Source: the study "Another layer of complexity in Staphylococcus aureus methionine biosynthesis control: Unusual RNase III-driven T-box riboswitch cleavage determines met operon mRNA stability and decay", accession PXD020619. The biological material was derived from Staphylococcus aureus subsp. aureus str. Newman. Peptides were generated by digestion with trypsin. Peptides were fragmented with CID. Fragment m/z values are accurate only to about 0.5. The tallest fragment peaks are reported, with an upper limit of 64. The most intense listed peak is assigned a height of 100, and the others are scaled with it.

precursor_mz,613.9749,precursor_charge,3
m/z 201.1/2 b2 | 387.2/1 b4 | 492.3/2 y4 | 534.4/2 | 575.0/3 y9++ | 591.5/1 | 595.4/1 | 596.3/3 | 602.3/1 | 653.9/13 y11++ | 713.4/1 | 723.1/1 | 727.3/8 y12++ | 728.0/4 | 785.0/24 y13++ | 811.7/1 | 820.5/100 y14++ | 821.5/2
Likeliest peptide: SLADFASLC(+57.02)FHVPFTK [0.99]
PTMs: carbamidomethylation on C9; Monoisotopic mass: 1838.9025 Da; Mass error: +0.2 ppm; Matched intensity: 90%; Bonds covered: 6 of 15; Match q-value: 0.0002; Source protein: 3-hydroxy-3-methylglutaryl coenzyme A synthase (mvaS, A0A0H3KAI2); Residues: 223-238; Neutral mass: 1838.903 Da; Stretches of unproven order: S1-L2, A6-S7, L8-V12, P13-K16